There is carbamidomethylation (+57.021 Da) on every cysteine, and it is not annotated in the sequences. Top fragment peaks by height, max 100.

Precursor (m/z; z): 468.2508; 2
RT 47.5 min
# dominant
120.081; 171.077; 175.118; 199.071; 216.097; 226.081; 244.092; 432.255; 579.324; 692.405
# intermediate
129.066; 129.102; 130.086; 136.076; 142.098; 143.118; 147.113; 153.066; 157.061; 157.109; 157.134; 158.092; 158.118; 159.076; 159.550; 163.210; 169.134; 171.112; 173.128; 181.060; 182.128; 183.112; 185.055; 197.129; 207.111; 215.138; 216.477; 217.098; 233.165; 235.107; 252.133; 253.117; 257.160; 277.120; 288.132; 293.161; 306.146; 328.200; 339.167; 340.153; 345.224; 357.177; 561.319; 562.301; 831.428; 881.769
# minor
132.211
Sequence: NELFSAVR (confidence 0.99)
Modifications: none
Elemental formula: C41H66N12O13
Bonds covered: 5 of 7
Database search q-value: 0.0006
Organism: Proteus mirabilis
Observed mass: 934.487 Da
Residues the ladder does not order: N1-E2, A6-V7
Marked peaks: 120.08 (imm F); 143.12 (internal AV-CO); 157.11 (y1-H2O+); 158.09 (y1-NH3+); 159.08 (internal SA); 171.11 (internal AV); 175.12 (y1+); 207.11 (internal FS-CO); 216.10 (a2+); 217.10 (internal FS-H2O); 226.08 (b2-H2O+); 235.11 (internal FS); 244.09 (b2+); 257.16 (y2-NH3+); 288.13 (internal FSA-H2O); 306.15 (internal FSA); 328.20 (y3-NH3+); 339.17 (b3-H2O+); 340.15 (b3-NH3+); 345.22 (y3+); 357.18 (b3+); 432.26 (y4+); 561.32 (y5-H2O+); 562.30 (y5-NH3+); 579.32 (y5+); 692.41 (y6+)

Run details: The study's record names Candida albicans and Proteus mirabilis HI4320. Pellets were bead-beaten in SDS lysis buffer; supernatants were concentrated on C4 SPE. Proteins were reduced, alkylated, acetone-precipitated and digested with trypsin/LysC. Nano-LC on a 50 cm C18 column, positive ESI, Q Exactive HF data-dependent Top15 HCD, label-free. Sample details: strain: HI4320; medium: KBM cell culture medium; treatment: none (unconditioned medium); time: 5 h. Peptides were generated by digestion with trypsin. Instrument: Q Exactive HF.